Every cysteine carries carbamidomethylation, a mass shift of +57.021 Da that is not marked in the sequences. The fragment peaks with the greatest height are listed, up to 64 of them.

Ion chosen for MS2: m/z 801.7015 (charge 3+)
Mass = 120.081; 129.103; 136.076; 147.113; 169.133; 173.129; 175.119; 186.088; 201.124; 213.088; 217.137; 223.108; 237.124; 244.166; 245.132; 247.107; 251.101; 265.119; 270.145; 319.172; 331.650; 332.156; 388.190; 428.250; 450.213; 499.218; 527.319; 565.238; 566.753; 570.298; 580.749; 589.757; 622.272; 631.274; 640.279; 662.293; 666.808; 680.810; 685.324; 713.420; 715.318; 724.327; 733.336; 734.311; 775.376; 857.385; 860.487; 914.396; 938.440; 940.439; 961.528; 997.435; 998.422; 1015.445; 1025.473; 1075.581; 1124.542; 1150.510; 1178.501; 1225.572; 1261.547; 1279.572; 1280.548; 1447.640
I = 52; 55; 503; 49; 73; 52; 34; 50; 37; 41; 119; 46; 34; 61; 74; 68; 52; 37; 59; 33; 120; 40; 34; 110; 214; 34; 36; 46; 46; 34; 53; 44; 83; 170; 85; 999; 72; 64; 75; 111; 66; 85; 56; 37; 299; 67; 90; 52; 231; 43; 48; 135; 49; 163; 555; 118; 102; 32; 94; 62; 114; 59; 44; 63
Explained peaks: 662.29: y6 | 1025.47: y9 | 136.08: imm(Y) | 775.38: y7 | 938.44: y8 | 450.21: y4 | 631.27: b12-H2O^2+ | 1015.45: b10 | 997.44: b10-H2O | 331.65: y6^2+ | 1261.55: b12-H2O | 1124.54: y10 | 1178.50: b11 | 640.28: b12^2+ | 685.32: b6 | 247.11: int(TY-H2O) | 680.81: b13-H2O^2+ | 1447.64: b14-H2O | 733.34: b14^2+ | 580.75: b11-H2O^2+ | 173.13: int(TV-CO) | 251.10: int(SY) | 914.40: b9 | 186.09: b2 | 998.42: b10-NH3 | 223.11: int(SY-CO) | 565.24: y5 | 589.76: b11^2+ | 213.09: int(PD) | 265.12: int(TY) | 201.12: int(TV) | 499.22: b10-H2O^2+ | 570.30: b5 | 175.12: y1 | 237.12: int(TY-CO) | 388.19: y7^2+ | 319.17: y3 | 1150.51: a11
Possible sequences:
#1 ANIRDN[Deamidated]GDGTYTVSYLPDMSGR, probability 99%
Modifications: deamidation on N6 | Formula: C100H155N29O38S | Error: +0.8 ppm | Share of listed intensity explained: 74% | Species: Homo sapiens | Observed mass: 2402.083 Da | Order not shown by the fragments: A1-N2, I3-D5, G7-G9, S20-G21

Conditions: The specimen is from Homo sapiens. The sample: material: cell line; strain: IOSE7675. The protease used was trypsin. Fragmentation | HCD.